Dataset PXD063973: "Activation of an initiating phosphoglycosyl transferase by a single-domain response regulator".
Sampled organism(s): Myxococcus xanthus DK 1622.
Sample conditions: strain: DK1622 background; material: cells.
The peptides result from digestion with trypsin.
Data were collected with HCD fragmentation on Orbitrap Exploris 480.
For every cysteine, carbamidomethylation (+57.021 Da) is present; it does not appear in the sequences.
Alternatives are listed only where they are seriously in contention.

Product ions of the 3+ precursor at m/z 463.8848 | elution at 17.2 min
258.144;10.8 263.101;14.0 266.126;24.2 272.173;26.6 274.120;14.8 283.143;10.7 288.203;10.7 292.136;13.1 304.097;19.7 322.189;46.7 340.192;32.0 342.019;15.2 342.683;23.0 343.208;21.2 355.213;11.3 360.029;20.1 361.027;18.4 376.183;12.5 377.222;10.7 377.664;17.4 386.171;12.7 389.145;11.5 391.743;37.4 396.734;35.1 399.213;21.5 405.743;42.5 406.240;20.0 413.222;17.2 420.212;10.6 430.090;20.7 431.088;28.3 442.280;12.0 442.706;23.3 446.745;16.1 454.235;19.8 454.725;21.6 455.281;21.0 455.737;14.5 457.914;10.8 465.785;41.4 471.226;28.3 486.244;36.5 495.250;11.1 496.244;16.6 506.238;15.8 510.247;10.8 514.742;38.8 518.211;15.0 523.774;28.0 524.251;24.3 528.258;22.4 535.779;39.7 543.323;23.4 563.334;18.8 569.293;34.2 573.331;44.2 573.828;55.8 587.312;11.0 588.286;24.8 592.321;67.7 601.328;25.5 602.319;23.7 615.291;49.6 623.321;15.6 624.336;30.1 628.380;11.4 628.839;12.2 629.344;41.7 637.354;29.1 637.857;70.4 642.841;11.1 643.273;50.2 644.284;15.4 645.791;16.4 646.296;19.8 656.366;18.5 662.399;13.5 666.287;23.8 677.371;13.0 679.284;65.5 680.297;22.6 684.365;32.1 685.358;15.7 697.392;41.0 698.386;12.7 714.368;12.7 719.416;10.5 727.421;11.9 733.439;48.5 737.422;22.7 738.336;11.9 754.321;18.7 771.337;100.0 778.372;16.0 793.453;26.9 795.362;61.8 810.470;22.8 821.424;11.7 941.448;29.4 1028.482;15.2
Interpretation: VDFSGIQDESHR
Reliability: almost certain, 99%
Precursor mass error: +0.4 ppm | Share of listed intensity explained: 19% | Bonds covered: 9 of 11 | Taxon: Myxococcus xanthus | Measured neutral mass: 1388.633 Da
What each peak is: 399.21 y3, 528.26 y4, 643.27 y5, 771.34 y6, 386.17 y6^2, 442.71 y7^2, 941.45 y8, 471.23 y8^2, 1028.48 y9, 514.74 y9^2, 588.29 y10^2, 645.79 y11^2, 510.25 y4-H2O, 754.32 y6-NH3, 377.66 y6-NH3^2, 506.24 y9-NH3^2, 646.30 y11^2 isotope
Probable second peptide in the scan: MGDVSDFR [z=2] - 304.10 b3, 322.19 y2, 524.25 y4, 623.32 y5, 795.36 y7